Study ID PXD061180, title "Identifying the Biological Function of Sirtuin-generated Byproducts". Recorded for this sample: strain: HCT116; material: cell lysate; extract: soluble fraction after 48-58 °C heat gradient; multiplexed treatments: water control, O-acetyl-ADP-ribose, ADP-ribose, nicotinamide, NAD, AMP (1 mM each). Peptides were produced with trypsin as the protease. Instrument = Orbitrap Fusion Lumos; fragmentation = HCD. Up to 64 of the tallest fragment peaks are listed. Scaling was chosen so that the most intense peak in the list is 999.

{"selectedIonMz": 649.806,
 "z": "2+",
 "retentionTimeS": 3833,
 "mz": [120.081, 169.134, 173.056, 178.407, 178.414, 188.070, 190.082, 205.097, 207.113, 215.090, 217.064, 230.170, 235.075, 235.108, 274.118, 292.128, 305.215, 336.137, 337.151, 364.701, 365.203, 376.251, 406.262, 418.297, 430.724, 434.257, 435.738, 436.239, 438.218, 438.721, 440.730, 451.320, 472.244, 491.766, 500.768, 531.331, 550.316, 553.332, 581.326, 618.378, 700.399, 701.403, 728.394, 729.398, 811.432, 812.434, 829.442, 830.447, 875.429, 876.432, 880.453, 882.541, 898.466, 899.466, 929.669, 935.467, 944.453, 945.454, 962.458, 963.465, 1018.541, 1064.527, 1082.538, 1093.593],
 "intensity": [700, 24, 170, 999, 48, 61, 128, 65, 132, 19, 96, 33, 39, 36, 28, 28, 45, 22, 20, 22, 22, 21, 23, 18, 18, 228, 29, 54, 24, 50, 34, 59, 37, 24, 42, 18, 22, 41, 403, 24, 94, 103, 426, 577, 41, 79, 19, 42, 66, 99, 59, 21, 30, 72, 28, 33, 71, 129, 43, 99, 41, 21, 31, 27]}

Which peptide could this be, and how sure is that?
(tmtpro)-EFFM(ox)SFGN [0.99]

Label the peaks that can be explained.
120.081: immonium F
728.394: b3
581.326: b2
434.257: b1
173.056: y2-NH3
190.082: y2
700.399: a3
944.453: b5-H2O
875.429: b4
305.215: whole tag
962.458: b5
553.332: a2
811.432: b4-CH4SO
898.466: b5-CH4SO
292.128: internal-SFG
274.118: internal-SFG-H2O
406.262: a1
337.151: y3

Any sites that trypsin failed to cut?
The peptide contains none.

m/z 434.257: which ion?
m/z 434.257 is identified as b1, representing the first residue (E), charge 1+.